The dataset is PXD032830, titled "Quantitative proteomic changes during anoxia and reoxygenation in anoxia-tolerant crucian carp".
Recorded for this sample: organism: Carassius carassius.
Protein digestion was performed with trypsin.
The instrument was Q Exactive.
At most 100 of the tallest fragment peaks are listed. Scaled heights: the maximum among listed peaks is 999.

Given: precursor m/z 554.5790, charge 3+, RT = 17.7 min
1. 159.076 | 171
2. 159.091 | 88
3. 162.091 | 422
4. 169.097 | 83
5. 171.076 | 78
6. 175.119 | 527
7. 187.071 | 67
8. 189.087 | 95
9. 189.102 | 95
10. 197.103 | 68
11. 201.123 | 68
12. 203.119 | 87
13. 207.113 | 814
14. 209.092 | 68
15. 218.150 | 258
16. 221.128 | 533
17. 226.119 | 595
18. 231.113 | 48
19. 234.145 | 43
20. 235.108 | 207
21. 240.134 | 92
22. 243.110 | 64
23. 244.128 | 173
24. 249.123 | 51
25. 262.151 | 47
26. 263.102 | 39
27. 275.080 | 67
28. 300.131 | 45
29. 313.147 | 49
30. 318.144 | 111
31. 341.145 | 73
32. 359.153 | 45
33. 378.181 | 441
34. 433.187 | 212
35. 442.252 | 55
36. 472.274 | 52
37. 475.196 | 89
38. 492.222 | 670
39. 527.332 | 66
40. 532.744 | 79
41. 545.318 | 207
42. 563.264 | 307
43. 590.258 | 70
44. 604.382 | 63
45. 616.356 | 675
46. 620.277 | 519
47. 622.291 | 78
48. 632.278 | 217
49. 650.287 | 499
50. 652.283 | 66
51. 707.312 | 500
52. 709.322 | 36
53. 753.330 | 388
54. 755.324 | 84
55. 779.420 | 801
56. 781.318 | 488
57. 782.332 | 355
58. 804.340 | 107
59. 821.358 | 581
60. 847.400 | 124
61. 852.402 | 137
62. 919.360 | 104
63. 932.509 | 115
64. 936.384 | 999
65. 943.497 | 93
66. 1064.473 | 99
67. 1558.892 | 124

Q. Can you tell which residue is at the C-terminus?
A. K, lysine.

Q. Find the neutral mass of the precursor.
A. 1660.715 Da. Working: subtract the proton mass 1.00728 from the m/z, then multiply by 3.

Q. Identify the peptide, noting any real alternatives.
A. FSTFDKDNSGANC[+57.0215]AK
Reliability: secure

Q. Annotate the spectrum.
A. 171.076 [int(ST-18)]; 189.087 [int(ST)]; 201.123 [y2-17]; 207.113 [a2]; 218.150 [y2]; 221.128 [int(TF-28)]; 231.113 [int(TF-18)]; 235.108 [b2]; 243.110 [int(GAN)]; 244.128 [int(DK)]; 249.123 [int(TF)]; 263.102 [int(FD)]; 275.080 [int(NC[+57.0215])]; 318.144 [b3-18]; 359.153 [int(DKD)]; 378.181 [y3]; 475.196 [y4-17]; 492.222 [y4]; 532.744 [y10^2]; 563.264 [y5]; 590.258 [y11^2]; 620.277 [y6]; 707.312 [y7]; 709.322 [b6-17]; 804.340 [y8-17]; 821.358 [y8]; 919.360 [y9-17]; 936.384 [y9]; 1064.473 [y10]

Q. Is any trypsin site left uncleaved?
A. Missed cleavage count: 1; located after K6.

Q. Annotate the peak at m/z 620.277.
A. That's y6 at m/z 620.277, in other words the last 6 residues (GANCAK), charge 1+.

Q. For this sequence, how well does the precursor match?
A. The error is 0.0 ppm relative to the theoretical m/z of 554.5790.